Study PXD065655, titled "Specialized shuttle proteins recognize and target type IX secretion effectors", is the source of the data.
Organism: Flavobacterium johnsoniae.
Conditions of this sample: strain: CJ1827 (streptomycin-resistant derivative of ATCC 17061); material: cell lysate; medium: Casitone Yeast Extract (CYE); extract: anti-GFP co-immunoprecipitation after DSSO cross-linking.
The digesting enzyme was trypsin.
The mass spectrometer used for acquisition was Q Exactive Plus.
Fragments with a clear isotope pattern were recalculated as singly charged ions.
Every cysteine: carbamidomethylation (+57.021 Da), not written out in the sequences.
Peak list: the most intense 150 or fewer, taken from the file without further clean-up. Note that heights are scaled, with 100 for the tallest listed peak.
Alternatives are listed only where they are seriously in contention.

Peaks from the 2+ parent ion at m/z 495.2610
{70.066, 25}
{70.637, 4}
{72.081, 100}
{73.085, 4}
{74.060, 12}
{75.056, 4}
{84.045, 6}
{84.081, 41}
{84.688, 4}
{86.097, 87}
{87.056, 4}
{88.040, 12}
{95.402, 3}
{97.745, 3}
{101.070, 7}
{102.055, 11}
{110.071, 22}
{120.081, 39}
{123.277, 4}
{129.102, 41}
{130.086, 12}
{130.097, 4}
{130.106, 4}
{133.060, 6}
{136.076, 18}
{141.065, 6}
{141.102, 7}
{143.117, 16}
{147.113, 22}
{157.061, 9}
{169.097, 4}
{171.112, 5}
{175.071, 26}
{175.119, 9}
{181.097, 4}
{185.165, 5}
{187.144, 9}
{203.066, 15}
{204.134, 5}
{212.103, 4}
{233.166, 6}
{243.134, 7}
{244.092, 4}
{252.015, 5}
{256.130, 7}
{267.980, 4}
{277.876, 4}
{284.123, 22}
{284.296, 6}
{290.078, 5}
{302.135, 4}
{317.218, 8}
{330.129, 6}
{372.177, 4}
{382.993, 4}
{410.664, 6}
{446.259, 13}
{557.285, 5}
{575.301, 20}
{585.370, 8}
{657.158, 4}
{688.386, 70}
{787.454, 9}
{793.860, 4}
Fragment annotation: 147.113 [y1]; 317.218 [y3]; 446.259 [y4]; 575.301 [y5]; 688.386 [y6]; 787.454 [y7]; 203.066 [b2]; 302.135 [b3]; 129.102 [y1-18]; 130.086 [y1-17]; 284.123 [b3-18]; 88.040 [a1]; 175.071 [a2]; 143.117 [int AV-28]; 171.112 [int AV]; 243.134 [int LE]; 330.129 [int EEA]; 372.177 [int LEE]; 72.081 [imm(V)]; 84.045 [imm(E-18)]; 84.081 [imm(K-17)]; 86.097 [imm(L/I)]; 102.055 [imm(E)]; 73.085 [imm(V) M+1]; 130.106 [y1-18 M+1]
Interpretation: DSVLEEAVK - very high, 99%
Formula: C42H72N10O17
Precursor error: -0.2 ppm
Bond coverage: 6 of 8
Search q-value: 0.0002
Species: Flavobacterium johnsoniae
Observed mass: 988.507 Da
Order not shown by the fragments: D1-S2, A7-V8